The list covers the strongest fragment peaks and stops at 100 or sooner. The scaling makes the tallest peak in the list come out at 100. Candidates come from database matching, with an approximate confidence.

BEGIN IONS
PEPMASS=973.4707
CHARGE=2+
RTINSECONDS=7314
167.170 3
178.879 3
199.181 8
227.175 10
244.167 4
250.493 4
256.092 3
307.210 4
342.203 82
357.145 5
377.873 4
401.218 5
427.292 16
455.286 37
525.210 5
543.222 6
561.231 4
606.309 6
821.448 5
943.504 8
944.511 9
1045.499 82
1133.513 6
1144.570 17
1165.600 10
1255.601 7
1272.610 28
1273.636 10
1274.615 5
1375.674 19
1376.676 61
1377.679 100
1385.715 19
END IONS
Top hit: DASTWIQVPLEDTMSPR 0.90
Chemical formula: C84H132N22O29S | Calculated monoisotopic mass: 1944.9251 Da | Intensity explained: 30% | Cleavages seen: 4 of 16 | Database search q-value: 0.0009 | Taxon: Mus musculus | Observed mass: 1944.927 Da | Residues the ladder does not order: D1-W5, P9-R17
Fragment matches: y9 1045.499 | y11 1272.610 | y12 1385.715 | y10 1144.570 | y11-NH3 1255.601 | b5-H2O 543.222 | int TWI 401.218 | b4-H2O 357.145 | b5 561.231 | b3-H2O 256.092

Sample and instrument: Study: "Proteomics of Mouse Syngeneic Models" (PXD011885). The sample was taken from Mus musculus. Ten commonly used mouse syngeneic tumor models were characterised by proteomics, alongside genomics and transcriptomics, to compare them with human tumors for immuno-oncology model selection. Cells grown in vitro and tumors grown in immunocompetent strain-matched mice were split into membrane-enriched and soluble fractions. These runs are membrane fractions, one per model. Conditions of this sample: strain: EMT6; tumor type: breast cancer; extract: membrane-enriched fraction. Proteins were proteolysed with trypsin. The peptide ions were fragmented by HCD; the mass spectrometer was Q Exactive.